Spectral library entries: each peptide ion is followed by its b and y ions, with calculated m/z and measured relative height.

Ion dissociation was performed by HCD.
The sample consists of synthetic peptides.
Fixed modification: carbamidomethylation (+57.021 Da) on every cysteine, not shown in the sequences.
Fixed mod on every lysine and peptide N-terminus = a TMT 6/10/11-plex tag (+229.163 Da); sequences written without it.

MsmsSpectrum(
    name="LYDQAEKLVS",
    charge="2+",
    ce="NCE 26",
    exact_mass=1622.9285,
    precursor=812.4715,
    productMz=[343.25, 506.32, 621.34, 653.87, 675.46, 710.42, 749.40, 759.95, 804.50, 820.44, 875.54, 949.48, 1003.60, 1118.63, 1281.69],
    relInt=[120, 60, 330, 150, 60, 470, 40, 1000, 50, 50, 50, 80, 290, 80, 180],
    annotation=["b1", "b2", "b3", "b7 2+", "y4", "b8 2+", "b4", "b9 2+", "y5", "b5", "y6", "b6", "y7", "y8", "y9"]
)

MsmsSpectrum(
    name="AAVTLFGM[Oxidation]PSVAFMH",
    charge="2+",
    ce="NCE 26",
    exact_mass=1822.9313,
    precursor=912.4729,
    productMz=[156.08, 287.12, 301.21, 372.24, 434.19, 471.31, 505.22, 572.36, 604.29, 685.44, 788.38, 832.51, 889.53, 935.41, 992.43, 1036.57, 1139.50, 1220.65, 1252.59, 1319.72, 1353.63, 1390.76, 1537.83, 1668.87],
    relInt=[1000, 530, 100, 130, 300, 220, 380, 130, 80, 280, 310, 310, 200, 20, 80, 660, 80, 50, 40, 130, 60, 170, 120, 180],
    annotation=["y1", "y2", "b1", "b2", "y3", "b3", "y4", "b4", "y5", "b5", "y7", "b6", "b7", "y8", "y9", "b8", "y10", "b10", "y11", "b11", "y12", "b12", "b13", "b14"]
)

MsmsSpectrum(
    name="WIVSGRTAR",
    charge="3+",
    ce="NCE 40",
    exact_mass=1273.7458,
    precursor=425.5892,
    productMz=[175.12, 246.16, 252.16, 280.67, 324.18, 347.20, 373.72, 416.25, 430.26, 464.78, 515.31, 529.33, 560.33, 628.40, 647.36, 715.43, 746.43, 772.46, 859.51],
    relInt=[710, 100, 20, 40, 30, 190, 70, 1000, 200, 40, 40, 570, 140, 90, 80, 30, 110, 30, 90],
    annotation=["y1", "y2", "y4 2+", "y5 2+", "y6 2+", "y3", "y7 2+", "b1", "y8 2+", "b6 2+", "b7 2+", "b2", "y5", "b3", "y6", "b4", "y7", "b5", "y8"]
)

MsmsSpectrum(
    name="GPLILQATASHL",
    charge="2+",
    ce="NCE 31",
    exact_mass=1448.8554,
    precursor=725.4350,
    productMz=[269.16, 287.19, 356.19, 427.23, 497.33, 528.28, 582.34, 599.31, 610.41, 659.89, 723.50, 727.37, 840.46, 851.56, 922.59, 953.54, 1023.64, 1094.68, 1163.68, 1181.71],
    relInt=[1000, 120, 460, 180, 140, 150, 20, 100, 490, 370, 380, 40, 60, 280, 260, 20, 250, 290, 230, 600],
    annotation=["y2", "b1", "y3", "y4", "b3", "y5", "y11 2+", "y6", "b4", "b11 2+", "b5", "y7", "y8", "b6", "b7", "y9", "b8", "b9", "y11", "b10"]
)

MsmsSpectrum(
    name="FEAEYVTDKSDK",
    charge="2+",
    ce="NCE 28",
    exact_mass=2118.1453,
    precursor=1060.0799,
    productMz=[376.28, 377.24, 506.28, 577.32, 578.33, 706.36, 707.40, 807.44, 869.42, 871.96, 872.45, 935.59, 968.49, 1050.62, 1069.54, 1151.67, 1184.57, 1250.74, 1413.80, 1743.88],
    relInt=[1000, 110, 260, 130, 120, 300, 110, 90, 200, 110, 680, 740, 220, 170, 80, 240, 440, 90, 100, 150],
    annotation=["y1", "b1", "b2", "b3", "y3", "b4", "y8 2+", "y10 2+", "b5", "y11 2+", "b11 2+", "y4", "b6", "y5", "b7", "y6", "b8", "y7", "y8", "b11"]
)